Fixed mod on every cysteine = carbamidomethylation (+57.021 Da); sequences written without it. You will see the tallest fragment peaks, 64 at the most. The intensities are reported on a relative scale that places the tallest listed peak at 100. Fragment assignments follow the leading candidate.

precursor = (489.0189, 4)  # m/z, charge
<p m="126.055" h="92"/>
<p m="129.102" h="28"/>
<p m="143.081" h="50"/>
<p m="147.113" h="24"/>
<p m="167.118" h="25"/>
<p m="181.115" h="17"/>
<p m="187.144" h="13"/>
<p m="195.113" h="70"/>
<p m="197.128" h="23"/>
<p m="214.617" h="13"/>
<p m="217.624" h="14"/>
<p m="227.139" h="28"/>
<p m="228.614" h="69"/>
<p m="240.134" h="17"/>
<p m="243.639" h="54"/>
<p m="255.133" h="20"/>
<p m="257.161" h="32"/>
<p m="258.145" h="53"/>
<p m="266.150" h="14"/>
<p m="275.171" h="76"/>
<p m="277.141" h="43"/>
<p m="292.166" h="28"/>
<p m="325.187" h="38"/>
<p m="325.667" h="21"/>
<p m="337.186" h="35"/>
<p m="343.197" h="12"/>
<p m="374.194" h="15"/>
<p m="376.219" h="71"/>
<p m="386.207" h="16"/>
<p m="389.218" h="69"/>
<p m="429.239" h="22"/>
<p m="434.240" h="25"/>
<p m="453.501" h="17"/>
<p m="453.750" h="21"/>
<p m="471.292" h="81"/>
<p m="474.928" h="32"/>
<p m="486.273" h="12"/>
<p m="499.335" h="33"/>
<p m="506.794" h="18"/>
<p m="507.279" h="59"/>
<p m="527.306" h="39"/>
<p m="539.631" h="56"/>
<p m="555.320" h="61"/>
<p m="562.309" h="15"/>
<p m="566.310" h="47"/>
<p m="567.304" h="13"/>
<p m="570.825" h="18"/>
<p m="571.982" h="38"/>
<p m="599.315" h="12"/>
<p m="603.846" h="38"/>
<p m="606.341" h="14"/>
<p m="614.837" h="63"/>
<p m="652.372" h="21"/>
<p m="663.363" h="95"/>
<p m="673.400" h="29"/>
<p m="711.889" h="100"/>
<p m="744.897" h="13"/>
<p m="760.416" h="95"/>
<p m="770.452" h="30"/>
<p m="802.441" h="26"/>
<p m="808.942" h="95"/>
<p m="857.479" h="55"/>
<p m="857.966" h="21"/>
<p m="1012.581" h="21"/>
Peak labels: none
Rank 1: no confident match
Neutral mass: 1952.046 Da

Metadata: The digestion used trypsin. Note that the data were acquired on Orbitrap Exploris 480 with HCD fragmentation.